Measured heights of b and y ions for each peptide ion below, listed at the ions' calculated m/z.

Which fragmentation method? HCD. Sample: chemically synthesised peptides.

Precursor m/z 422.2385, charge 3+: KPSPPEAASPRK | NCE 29
• 147.113	9 y1
• 157.097	15 b3++
• 226.155	18 b2
• 244.153	8 y4++
• 254.150	7 b5++
• 279.672	5 y5++
• 313.187	6 b3
• 315.190	9 y6++
• 318.671	3 b6++
• 400.267	32 y3
• 410.240	43 b4
• 428.238	17 y8++
• 476.764	100 y9++
• 487.299	46 y4
• 520.280	19 y10++
• 558.336	52 y5
• 559.801	5 b11++
• 568.807	18 y11++
• 629.373	51 y6
• 636.335	38 b6
• 707.372	23 b7
• 758.416	14 y7
• 778.409	7 b8
• 855.468	22 y8
• 952.521	9 y9
• 1039.553	4 y10

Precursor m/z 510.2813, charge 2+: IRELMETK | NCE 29
• 147.113	30 y1
• 248.160	72 y2
• 377.203	4 y3
• 399.235	8 b3
• 437.229	2 b7++
• 508.244	3 y4
• 512.319	14 b4
• 621.328	4 y5
• 643.360	26 b5
• 750.370	2 y6
• 772.402	100 b6
• 873.450	27 b7

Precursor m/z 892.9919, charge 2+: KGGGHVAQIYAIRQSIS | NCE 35
• 110.071	36 immonium H
• 300.167	10 b4
• 368.198	5 b8++
• 424.741	4 b9++
• 437.226	51 b5
• 536.294	47 b6
• 541.791	9 b11++
• 590.326	29 y5
• 598.333	5 b12++
• 607.331	23 b7
• 676.383	10 b13++
• 703.410	12 y6
• 735.390	20 b8
• 740.413	5 b14++
• 743.412	8 y13++
• 774.447	22 y7
• 783.929	16 b15++
• 828.944	7 y16++
• 840.471	10 b16++
• 848.474	18 b9
• 937.510	55 y8
• 1011.537	11 b10
• 1050.594	37 y9
• 1082.574	9 b11
• 1178.653	49 y10
• 1195.658	5 b12
• 1249.690	100 y11
• 1348.758	35 y12

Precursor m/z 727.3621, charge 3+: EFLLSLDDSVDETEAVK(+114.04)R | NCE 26
• 175.119	7 y1
• 277.118	34 b2
• 390.202	25 b3
• 409.230	3 y6++
• 417.257	17 y2
• 503.286	5 b4
• 516.325	12 y3
• 531.265	2 y8++
• 587.362	20 y4
• 590.318	2 b5
• 624.315	5 y10++
• 681.828	8 y11++
• 703.403	3 b6
• 716.405	16 y5
• 739.342	21 y12++
• 795.884	34 y13++
• 817.453	15 y6
• 839.400	100 y14++
• 895.942	56 y15++
• 946.495	11 y7
• 952.484	22 y16++
• 1061.522	29 y8
• 1160.591	7 y9
• 1247.623	4 y10
• 1362.650	2 y11
• 1363.626	2 b12
• 1477.677	2 y12

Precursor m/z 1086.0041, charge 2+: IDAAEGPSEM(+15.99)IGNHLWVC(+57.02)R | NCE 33
• 175.119	28 y1
• 229.118	35 b2
• 300.155	59 b3
• 335.150	64 y2
• 371.193	16 b4
• 434.218	65 y3
• 620.297	100 y4
• 733.381	53 y5
• 807.879	27 y13++
• 836.390	39 y14++
• 869.399	16 b16++
• 870.440	36 y6
• 900.911	13 y15++
• 936.430	5 y16++
• 971.949	11 y17++
• 984.483	16 y7
• 1029.462	5 y18++
• 1041.505	80 y8
• 1154.589	27 y9
• 1301.624	6 y10

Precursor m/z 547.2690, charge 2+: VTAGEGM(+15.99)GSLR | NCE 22
• 201.123	50 b2
• 329.182	9 b4
• 432.257	14 y4
• 447.211	100 y9++
• 458.225	14 b5
• 497.735	59 y10++
• 579.292	5 y5
• 636.313	45 y6
• 765.356	14 y7
• 822.377	55 y8
• 893.415	95 y9
• 994.462	14 y10

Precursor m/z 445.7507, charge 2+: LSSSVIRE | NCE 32
• 201.123	18 b2
• 304.162	7 y2
• 417.246	23 y3
• 516.314	19 y4
• 603.346	30 y5
• 690.378	100 y6
• 777.410	95 y7

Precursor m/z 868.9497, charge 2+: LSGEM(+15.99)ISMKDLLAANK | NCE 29
• 147.113	25 y1
• 261.156	75 y2
• 332.193	58 y3
• 387.187	17 b4
• 403.230	58 y4
• 516.314	25 y5
• 534.223	33 b5
• 629.398	25 y6
• 647.307	17 b6
• 675.860	25 y12++
• 740.381	17 y13++
• 744.425	25 y7
• 768.892	42 y14++
• 812.408	58 y15++
• 865.379	17 b8
• 872.520	25 y8
• 1003.560	17 y9
• 1090.593	100 y10
• 1108.501	17 b10
• 1203.677	33 y11
• 1405.707	17 b13
• 1476.744	17 b14